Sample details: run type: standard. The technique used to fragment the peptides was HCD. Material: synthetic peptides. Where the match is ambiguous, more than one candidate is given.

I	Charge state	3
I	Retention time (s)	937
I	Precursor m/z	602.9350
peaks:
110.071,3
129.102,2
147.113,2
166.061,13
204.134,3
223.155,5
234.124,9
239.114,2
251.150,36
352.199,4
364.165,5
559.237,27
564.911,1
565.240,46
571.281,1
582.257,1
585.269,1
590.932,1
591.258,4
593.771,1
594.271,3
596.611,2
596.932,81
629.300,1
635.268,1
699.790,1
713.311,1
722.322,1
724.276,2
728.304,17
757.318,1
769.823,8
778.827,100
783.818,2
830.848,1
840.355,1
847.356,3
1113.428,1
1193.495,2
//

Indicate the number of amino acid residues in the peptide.
Residue count: 15.

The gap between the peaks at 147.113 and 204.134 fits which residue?
Subtraction gives 57.021, which matches the residue mass of glycine (G) (57.021).

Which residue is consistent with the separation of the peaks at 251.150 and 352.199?
The difference is 101.049, which corresponds to threonine (T), residue mass 101.048.

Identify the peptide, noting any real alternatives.
IHTGERPYEC(cam)AEC(cam)GK
Confidence in the match: almost certain

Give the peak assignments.
778.827 y13^2, 596.932 parent-H2O^3, 565.240 y14^3, 251.150 b2, 728.304 y12^2, 769.823 y13-H2O^2, 223.155 a2, 364.165 y3, 352.199 b3, 110.071 immonium H, 847.356 y14^2, 204.134 y2, 129.102 y1-H2O, 147.113 y1, 724.276 y6, 239.114 int HT, 635.268 y10^2, 722.322 b12^2, 713.311 b12-H2O^2, 699.790 y11^2, 1113.428 y9, 830.848 b14^2